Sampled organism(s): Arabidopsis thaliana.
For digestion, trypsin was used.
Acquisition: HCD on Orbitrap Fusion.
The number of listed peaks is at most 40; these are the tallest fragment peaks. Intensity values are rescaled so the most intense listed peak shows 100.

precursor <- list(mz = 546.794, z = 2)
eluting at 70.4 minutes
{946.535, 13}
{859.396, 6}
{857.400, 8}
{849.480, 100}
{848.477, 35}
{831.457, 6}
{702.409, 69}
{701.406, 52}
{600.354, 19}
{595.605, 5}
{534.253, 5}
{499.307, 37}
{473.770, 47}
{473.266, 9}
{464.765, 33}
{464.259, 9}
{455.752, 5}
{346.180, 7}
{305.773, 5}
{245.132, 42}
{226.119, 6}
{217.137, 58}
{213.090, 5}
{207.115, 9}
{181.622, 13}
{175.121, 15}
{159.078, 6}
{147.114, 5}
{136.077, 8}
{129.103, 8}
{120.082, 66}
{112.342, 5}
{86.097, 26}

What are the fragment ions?
y(1)	175.121
y(4)	499.307
y(5)	600.354
y(6)	701.406
y(7)	848.477
y(8)^2	473.266
b(2)	245.132
y(7)-NH3	831.457
y(8)-H2O^2	464.259
a(2)	217.137
int. PFT	346.180
immonium F	120.082

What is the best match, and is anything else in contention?
FPFTTPQVR
Confidence: near certain, 99%

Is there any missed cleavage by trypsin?
No site was missed.

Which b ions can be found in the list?
b2.

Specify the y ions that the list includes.
y1, y4, y5, y6, y7 and y8.